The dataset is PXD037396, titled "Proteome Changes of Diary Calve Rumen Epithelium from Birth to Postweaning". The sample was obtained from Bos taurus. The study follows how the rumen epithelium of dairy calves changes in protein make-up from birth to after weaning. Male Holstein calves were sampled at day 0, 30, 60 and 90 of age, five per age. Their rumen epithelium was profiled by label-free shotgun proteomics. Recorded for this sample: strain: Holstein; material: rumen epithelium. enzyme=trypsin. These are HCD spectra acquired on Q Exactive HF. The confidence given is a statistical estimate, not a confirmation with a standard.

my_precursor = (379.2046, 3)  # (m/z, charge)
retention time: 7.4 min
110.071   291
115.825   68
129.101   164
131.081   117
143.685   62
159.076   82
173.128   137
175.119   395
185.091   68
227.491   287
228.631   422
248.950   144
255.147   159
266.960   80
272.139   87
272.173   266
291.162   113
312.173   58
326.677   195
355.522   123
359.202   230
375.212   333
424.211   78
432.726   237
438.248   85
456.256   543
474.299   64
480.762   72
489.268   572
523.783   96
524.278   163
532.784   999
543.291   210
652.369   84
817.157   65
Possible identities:
1. ASIDRHPSPR (prob. 0.99)
Calculated mass: 1134.5894 Da
Error: +2.3 ppm
Intensity explained: 78%
Bonds covered: 8 of 9
Protein: Death-associated protein 1 (DAP, Q5EAE6)
Protein's organism: Bos taurus
Neutral mass: 1134.592 Da
Termini: one end was not made by the enzyme
Fragment ions: 175.119 y1, 272.173 y2, 359.202 y3, 456.256 y4, 228.631 y4^2, 375.212 y6^2, 489.268 y8^2, 532.784 y9^2, 355.522 y9^3, 159.076 b2, 543.291 b5, 432.726 b8^2, 255.147 y2-NH3, 438.248 y4-H2O, 480.762 y8-NH3^2, 523.783 y9-H2O^2, 524.278 y9-NH3^2, 424.211 b8-NH3^2, 131.081 a2, 185.091 int PS, 110.071 immonium H